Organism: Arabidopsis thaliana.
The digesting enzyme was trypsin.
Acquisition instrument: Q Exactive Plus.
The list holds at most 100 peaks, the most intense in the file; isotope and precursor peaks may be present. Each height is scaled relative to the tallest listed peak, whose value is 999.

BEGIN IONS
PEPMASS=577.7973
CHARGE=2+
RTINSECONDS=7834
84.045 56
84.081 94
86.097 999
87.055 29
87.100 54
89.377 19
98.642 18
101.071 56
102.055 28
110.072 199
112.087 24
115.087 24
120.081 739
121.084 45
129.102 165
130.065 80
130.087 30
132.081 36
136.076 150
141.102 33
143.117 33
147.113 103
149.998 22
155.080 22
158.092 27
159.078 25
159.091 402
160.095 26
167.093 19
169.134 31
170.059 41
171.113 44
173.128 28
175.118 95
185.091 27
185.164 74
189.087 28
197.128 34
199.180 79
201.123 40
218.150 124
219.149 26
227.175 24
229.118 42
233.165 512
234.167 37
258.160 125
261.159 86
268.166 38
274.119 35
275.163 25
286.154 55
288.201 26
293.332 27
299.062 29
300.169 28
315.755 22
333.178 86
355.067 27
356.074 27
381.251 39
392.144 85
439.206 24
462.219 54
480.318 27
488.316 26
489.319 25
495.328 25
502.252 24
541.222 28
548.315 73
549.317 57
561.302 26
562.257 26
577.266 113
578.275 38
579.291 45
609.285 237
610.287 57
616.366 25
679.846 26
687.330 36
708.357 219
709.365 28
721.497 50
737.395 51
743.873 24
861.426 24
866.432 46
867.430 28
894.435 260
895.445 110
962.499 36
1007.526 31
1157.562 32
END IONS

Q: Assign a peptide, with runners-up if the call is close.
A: FLWVFEDAK
Confidence: 95%
Lower-ranked matches: FIWVFEDAK - 5%

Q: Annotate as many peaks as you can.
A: 147.113 = y1, 218.150 = y2, 333.178 = y3, 462.219 = y4, 609.285 = y5, 708.357 = y6, 894.435 = y7, 1007.526 = y8, 261.159 = b2, 129.102 = y1-H2O, 130.087 = y1-NH3, 201.123 = y2-NH3, 439.206 = y7-NH3²⁺, 233.165 = a2, 258.160 = WV-CO internal, 286.154 = WV internal, 300.169 = LW internal, 392.144 = FED internal, 84.045 = immonium E-H2O, 84.081 = immonium K-NH3, 86.097 = immonium L/I, 102.055 = immonium E, 120.081 = immonium F, 159.091 = immonium W, 87.100 = immonium L/I iso1, 121.084 = immonium F iso1, 160.095 = immonium W iso1, 234.167 = a2 iso1, 610.287 = y5 iso1, 709.365 = y6 iso1, 895.445 = y7 iso1
Apparently also in the isolation window: LKVPGILVIDTPGHESFTNLR, 4+, precursor 577.33. Ions: 175.118 = y1, 288.201 = y2, 495.328 = b5, 721.497 = b7, 737.395 = y6, 866.432 = y7, 1157.562 = y10